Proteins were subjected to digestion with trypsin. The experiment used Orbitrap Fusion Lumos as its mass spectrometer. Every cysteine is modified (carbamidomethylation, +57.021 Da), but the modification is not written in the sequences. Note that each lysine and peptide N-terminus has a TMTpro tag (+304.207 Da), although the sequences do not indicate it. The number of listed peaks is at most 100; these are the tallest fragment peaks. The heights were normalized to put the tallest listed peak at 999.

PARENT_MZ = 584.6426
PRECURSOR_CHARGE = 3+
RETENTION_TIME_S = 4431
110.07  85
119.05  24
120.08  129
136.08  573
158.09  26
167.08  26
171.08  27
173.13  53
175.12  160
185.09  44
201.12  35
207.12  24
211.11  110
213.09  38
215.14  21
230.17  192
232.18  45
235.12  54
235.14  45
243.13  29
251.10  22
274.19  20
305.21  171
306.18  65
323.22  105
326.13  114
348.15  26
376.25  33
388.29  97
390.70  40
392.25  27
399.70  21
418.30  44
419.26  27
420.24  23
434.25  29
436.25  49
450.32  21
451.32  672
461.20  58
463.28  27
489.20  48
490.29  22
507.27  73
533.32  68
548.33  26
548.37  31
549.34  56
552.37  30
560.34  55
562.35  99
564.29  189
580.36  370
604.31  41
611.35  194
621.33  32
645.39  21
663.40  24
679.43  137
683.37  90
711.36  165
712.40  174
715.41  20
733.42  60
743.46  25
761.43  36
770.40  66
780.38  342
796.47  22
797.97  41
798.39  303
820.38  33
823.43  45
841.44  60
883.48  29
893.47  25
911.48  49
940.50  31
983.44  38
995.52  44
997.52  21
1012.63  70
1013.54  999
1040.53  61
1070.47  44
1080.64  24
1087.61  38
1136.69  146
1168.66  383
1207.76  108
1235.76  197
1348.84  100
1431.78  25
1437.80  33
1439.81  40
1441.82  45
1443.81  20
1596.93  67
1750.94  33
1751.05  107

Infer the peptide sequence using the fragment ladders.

The precursor, m/z 584.6426 with charge state 3+, has neutral mass 1750.906 Da.

y series, C-terminal end first, starting from the mass of water plus a proton (19.018):
y1 451.32: +432.30 = K(+304.21)
y2 611.35: +160.03 = C(+57.02)
y3 712.40: +101.05 = T
y4 841.44: +129.04 = E
From: last y ion; to: whole peptide (MH+); difference: 910.47 = a stretch of undetermined residues

b series from the N-terminal end, starting value H+ (1.007):
b1 392.25: +391.24 = S with the terminal +304.21
b2 507.27: +115.02 = D
b3 564.29: +57.02 = G
b4 711.36: +147.07 = F
b5 798.39: +87.03 = S
b6 911.48: +113.09 = L/I
b7 1040.53: +129.05 = E
The gap from the last b ion to the whole peptide (MH+, less water) is 693.37, which corresponds to a stretch of undetermined residues

Record: peptide SDGFSIETCK, matched; mass 1750.906 Da, calculated. The masses do not tell L from I, so that choice is not read from the ladders.

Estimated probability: 0.99
Assigned peaks:
  120.08 imm F
  305.21 tag ion
  306.18 y2²⁺
  392.25 b1
  451.32 y1
  507.27 b2
  564.29 b3
  611.35 y2
  683.37 a4
  711.36 b4
  712.40 y3
  770.40 a5
  780.38 b5-H2O
  798.39 b5
  823.43 y4-H2O
  841.44 y4
  883.48 a6
  893.47 b6-H2O
  911.48 b6
  1040.53 b7